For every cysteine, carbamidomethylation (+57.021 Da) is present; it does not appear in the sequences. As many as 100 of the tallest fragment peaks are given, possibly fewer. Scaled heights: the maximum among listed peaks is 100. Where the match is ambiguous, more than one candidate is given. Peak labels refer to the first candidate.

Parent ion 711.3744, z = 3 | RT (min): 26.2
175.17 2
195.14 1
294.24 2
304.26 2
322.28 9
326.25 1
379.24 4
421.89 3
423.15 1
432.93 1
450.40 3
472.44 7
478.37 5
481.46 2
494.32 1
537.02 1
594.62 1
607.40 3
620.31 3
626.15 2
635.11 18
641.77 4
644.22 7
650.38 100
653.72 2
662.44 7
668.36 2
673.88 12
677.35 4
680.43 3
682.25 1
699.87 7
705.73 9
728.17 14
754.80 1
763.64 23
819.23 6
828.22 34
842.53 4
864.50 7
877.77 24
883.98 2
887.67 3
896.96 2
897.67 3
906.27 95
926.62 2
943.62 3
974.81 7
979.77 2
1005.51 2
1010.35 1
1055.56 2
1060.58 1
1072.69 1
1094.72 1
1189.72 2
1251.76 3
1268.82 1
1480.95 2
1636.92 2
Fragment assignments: 175.17 [y1], 842.53 [y7], 421.89 [y7²⁺], 943.62 [y8], 1072.69 [y9], 1268.82 [y11], 635.11 [y11²⁺], 728.17 [y13²⁺], 763.64 [y14²⁺], 828.22 [y15²⁺], 877.77 [y16²⁺], 906.27 [y17²⁺], 974.81 [y18²⁺], 650.38 [y18³⁺], 673.88 [y19³⁺], 322.28 [b3], 379.24 [b4], 478.37 [b5], 607.40 [b6], 864.50 [b9], 1060.58 [b11], 1189.72 [b12], 979.77 [b19²⁺], 1251.76 [y11-NH3], 1636.92 [y15-H2O], 819.23 [y15-H2O²⁺], 294.24 [a3], 450.40 [a5], 705.73 [prec-H2O³⁺]
Best match: LAHGVEAGEPVETPTVVRDR
Reliability: firm, 99%
Mods: none
Molecular formula: C91H150N28O31
Monoisotopic mass: 2131.1022 Da
Matched intensity: 83%
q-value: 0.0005
Stretches of unproven order: G8-E9, P10-V11, P14-D19

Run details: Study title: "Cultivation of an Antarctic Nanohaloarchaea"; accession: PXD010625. The sample: run type: fraction series; organism: Candidatus Nanohaloarchaeum antarcticus with Halorubrum lacusprofundi (enrichment co-culture); material: cells (whole cell protein extract); extract: SDS-PAGE gel slice, in-gel trypsin digest; fraction: gel slice 175-315 kDa. Digestion: trypsin. Instrument for these spectra: Orbitrap Fusion Lumos. Low-resolution MS/MS; allow 0.5 m/z on fragment masses.